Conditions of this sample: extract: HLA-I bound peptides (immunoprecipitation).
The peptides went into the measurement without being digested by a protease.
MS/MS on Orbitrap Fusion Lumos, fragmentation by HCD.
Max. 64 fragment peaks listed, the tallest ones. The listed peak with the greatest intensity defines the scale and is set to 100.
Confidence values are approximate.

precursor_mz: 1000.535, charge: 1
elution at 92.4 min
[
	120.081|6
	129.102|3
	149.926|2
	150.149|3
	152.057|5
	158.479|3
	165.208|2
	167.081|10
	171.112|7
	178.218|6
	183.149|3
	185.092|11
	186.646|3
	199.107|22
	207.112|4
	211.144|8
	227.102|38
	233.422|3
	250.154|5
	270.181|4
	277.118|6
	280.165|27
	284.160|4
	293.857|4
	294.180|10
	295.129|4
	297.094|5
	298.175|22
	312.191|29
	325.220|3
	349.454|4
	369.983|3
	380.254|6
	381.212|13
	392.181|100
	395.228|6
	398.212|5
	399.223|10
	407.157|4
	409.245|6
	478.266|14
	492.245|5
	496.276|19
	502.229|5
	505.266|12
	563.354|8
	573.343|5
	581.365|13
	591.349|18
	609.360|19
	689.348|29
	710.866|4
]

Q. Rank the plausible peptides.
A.
1. TPIPSLPEF (0.99)

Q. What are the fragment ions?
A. 295.129 -> y2, 392.181 -> y3, 505.266 -> y4, 689.348 -> y6, 199.107 -> b2, 312.191 -> b3, 409.245 -> b4, 496.276 -> b5, 609.360 -> b6, 277.118 -> y2-H2O, 478.266 -> b5-H2O, 591.349 -> b6-H2O, 171.112 -> a2, 581.365 -> a6, 167.081 -> int PS-H2O, 183.149 -> int PI-CO, 185.092 -> int PS, 211.144 -> int PI, 227.102 -> int PE, 280.165 -> int IPS-H2O, 298.175 -> int IPS, 395.228 -> int PIPS, 120.081 -> immonium F

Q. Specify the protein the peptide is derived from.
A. Tensin-1 (TNS1, Q9HBL0), residues 813 to 821.